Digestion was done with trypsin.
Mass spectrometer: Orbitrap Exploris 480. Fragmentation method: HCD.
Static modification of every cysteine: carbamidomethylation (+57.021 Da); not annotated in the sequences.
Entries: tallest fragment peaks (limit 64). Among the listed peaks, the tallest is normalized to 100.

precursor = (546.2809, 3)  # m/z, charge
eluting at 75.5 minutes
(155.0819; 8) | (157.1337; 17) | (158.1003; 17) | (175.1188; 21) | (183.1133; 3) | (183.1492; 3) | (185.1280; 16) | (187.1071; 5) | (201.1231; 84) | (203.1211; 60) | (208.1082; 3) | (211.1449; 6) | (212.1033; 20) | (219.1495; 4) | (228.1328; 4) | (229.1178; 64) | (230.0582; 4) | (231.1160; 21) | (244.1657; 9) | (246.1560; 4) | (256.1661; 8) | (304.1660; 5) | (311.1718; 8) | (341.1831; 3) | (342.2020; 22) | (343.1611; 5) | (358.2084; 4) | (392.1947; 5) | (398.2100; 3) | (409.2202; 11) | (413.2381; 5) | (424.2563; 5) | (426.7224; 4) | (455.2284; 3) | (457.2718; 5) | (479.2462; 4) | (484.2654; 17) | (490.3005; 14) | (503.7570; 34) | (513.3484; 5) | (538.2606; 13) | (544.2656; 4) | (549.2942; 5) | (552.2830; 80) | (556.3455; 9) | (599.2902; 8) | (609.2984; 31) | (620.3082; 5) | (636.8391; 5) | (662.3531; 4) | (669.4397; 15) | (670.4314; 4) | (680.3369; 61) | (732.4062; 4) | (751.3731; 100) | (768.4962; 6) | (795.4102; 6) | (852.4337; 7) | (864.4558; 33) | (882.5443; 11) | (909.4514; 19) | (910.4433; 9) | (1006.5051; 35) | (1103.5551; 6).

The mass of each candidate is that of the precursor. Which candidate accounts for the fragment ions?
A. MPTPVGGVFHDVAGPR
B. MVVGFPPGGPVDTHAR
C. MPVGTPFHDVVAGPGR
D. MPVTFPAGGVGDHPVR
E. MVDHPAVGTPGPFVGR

B = MVVGFPPGGPVDTHAR. Matched b and y ions per candidate: 2 for A, 15 for B, 1 for C, 2 for D and 2 for E.

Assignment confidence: confident, 99%
Labelled peaks:
- 175.1188: y1
- 246.1560: y2
- 484.2654: y4
- 599.2902: y5
- 795.4102: y7
- 398.2100: y7²⁺
- 852.4337: y8
- 426.7224: y8²⁺
- 909.4514: y9
- 455.2284: y9²⁺
- 1006.5051: y10
- 503.7570: y10²⁺
- 1103.5551: y11
- 552.2830: y11²⁺
- 231.1160: b2
- 203.1211: a2
- 212.1033: int PGG
- 256.1661: int VVG
- 304.1660: int VGF
- 311.1718: int GGPV
Probable co-eluting peptide: DLLAAAEYAR, charge 2, m/z 546.79; its peaks: b2 229.1178, b3 342.2020, y3 409.2202, b4 413.2381, y4 538.2606, y5 609.2984, y6 680.3369, y7 751.3731, y8 864.4558